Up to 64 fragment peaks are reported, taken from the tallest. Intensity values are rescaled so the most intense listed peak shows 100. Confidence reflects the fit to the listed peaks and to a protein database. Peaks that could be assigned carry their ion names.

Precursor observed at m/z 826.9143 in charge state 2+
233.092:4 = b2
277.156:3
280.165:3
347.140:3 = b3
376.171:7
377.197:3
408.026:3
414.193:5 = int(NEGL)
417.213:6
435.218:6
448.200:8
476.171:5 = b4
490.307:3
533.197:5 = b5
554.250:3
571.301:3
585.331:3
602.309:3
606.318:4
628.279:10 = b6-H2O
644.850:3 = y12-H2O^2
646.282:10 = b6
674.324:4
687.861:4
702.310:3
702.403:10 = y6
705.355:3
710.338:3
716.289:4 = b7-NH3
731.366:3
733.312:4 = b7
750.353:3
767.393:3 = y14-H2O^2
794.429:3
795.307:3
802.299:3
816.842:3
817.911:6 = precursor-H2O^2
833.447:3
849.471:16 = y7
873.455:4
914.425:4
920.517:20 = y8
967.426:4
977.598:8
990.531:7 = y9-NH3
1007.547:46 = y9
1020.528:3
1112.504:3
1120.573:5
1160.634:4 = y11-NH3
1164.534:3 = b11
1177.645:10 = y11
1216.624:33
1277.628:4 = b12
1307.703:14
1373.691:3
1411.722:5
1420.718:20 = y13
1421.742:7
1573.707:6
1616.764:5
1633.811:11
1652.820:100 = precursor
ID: TMNEGLSAFNVLQTK 99%
Modified residues: none
Error: -6.0 ppm
Intensity explained: 59%
Backbone bonds with an ion: 10 of 14
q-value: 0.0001
From protein: Dipeptidyl-peptidase V (PDIGIT_LOCUS1775, A0A9W4U4N3)
Position in protein: 663-677
Measured neutral mass: 1651.814 Da
Termini: one end was not made by the enzyme
Residues the ladder does not order: T1-M2, N10-V11, Q13-K15

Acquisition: The sample comes from Periconia digitata. Recorded for this sample: strain: Y3 (CNCM I-4278); material: mycelium. For digestion, trypsin was used. MS instrument: timsTOF Pro.